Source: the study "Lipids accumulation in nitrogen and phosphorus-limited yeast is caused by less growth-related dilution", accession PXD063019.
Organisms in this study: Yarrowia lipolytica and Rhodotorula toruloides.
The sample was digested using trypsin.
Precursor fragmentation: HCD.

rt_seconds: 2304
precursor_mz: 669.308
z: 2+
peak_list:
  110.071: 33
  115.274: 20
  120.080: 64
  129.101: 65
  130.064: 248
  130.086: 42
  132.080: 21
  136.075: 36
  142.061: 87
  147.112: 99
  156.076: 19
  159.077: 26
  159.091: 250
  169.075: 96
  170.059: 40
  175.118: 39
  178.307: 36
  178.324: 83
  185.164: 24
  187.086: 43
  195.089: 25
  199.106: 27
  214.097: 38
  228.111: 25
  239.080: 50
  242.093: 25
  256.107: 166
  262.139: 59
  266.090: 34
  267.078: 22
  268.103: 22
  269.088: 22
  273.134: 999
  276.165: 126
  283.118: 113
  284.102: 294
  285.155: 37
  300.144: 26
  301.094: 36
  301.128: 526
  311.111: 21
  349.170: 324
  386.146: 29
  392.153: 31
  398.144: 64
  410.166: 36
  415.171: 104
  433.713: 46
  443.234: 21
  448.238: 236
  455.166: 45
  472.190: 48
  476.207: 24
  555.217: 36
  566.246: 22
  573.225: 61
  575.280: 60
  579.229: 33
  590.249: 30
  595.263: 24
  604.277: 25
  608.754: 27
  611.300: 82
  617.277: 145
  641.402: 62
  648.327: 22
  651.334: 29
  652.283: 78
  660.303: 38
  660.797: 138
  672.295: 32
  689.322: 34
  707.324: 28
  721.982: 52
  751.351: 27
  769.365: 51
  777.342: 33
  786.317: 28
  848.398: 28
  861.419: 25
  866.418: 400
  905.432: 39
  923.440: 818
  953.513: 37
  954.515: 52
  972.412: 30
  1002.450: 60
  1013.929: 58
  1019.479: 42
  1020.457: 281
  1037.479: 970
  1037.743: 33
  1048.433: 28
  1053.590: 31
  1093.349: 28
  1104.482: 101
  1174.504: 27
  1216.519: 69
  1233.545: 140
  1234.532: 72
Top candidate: NWNGPTGYVSDK
Match confidence: 0.99
Lower-ranked matches: none
Intensity explained: 66%
Measured neutral mass: 1336.601 Da
Order not fixed by the main ion series: N1-W2, T6-G7
Peak assignments:
129.101  y1-H2O+
130.086  y1-NH3+
136.075  immonium Y
147.112  y1+
159.077  int(TG)
159.091  immonium W
199.106  int(PT)
262.139  y2+
273.134  a2+
283.118  b2-H2O+
284.102  b2-NH3+
301.128  b2+
349.170  y3+
398.144  b3-NH3+
415.171  b3+
433.713  y8++
448.238  y4+
455.166  b4-NH3+
472.190  b4+
611.300  y5+
652.283  b6-H2O+
660.303  parent-H2O++
660.797  parent-NH3++
751.351  y7-H2O+
769.365  y7+
866.418  y8+
905.432  y9-H2O+
923.440  y9+
972.412  b9-NH3+
1019.479  y10-H2O+
1020.457  y10-NH3+
1037.479  y10+